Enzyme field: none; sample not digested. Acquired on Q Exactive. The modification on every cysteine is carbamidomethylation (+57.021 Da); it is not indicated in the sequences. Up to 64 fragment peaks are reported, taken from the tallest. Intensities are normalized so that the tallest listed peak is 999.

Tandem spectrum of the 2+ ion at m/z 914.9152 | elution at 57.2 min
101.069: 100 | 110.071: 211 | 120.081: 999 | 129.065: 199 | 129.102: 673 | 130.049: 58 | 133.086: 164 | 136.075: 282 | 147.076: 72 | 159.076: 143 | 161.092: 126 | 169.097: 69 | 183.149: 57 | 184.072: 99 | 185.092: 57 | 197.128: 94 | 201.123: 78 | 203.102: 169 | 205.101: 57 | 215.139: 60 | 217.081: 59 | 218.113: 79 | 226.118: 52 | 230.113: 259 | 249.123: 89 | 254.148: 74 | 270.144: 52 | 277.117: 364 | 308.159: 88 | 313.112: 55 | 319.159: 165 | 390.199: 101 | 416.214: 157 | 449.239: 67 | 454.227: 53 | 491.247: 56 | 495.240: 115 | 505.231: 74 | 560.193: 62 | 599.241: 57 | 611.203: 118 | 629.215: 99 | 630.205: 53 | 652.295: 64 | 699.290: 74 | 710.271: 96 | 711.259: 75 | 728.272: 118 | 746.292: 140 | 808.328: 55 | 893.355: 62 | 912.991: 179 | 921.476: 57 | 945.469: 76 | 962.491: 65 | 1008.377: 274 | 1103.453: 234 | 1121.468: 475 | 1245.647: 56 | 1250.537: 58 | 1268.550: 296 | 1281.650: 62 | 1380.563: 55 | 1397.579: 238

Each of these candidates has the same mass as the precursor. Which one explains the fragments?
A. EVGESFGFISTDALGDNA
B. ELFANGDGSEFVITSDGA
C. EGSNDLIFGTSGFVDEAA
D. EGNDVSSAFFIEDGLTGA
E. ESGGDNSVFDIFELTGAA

Answer: E (ESGGDNSVFDIFELTGAA). Counting the matched b and y ions gives 0 for A, 2 for B, 1 for C, 1 for D and 10 for E.

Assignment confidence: 0.99
Fragment ions: GA-CO internal (101.069); Imm-F (120.081); GA internal (129.065); TG internal (159.076); y2+ (161.092); LT-H2O internal (197.128); LT internal (215.139); b2+ (217.081); y3+ (218.113); TGA internal (230.113); FE-CO internal (249.123); FE internal (277.117); b4-H2O+ (313.112); y4+ (319.159); IFE internal (390.199); FELT internal (491.247); DIFE internal (505.231); b6+ (560.193); b7-H2O+ (629.215); b8+ (746.292); b9+ (893.355); b10+ (1008.377); b11-H2O+ (1103.453); b11+ (1121.468); b12-H2O+ (1250.537); b13-NH3+ (1380.563); b13+ (1397.579)